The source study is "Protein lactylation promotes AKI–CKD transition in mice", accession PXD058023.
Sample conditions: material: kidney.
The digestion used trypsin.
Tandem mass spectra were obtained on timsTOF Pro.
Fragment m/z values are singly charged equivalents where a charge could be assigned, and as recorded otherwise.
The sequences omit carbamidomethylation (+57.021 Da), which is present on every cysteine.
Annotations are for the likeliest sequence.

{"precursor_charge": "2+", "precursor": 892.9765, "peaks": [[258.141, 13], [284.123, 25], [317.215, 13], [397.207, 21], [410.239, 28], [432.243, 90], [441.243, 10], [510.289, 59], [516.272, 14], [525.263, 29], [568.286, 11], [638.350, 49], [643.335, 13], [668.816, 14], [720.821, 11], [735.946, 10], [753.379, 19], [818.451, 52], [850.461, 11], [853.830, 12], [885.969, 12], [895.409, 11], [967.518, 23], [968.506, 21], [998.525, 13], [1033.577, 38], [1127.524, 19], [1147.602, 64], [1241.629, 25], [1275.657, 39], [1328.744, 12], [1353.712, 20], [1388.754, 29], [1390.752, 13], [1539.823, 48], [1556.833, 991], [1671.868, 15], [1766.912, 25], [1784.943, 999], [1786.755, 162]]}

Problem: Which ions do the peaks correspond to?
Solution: 284.123 [internal DPA] | 317.215 [y3] | 397.207 [b4] | 410.239 [internal PALQ] | 432.243 [y4] | 510.289 [b5] | 525.263 [internal PALQD] | 638.350 [b6] | 753.379 [b7] | 818.451 [y7] | 967.518 [b8] | 1127.524 [b9] | 1147.602 [y9] | 1275.657 [y10] | 1353.712 [b11] | 1388.754 [y11] | 1539.823 [y13-NH3] | 1556.833 [y13] | 1671.868 [y14] | 1784.943 [p]

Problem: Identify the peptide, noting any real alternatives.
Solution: LDPALQDK(+86.04)CLIDLGK (confidence 0.90)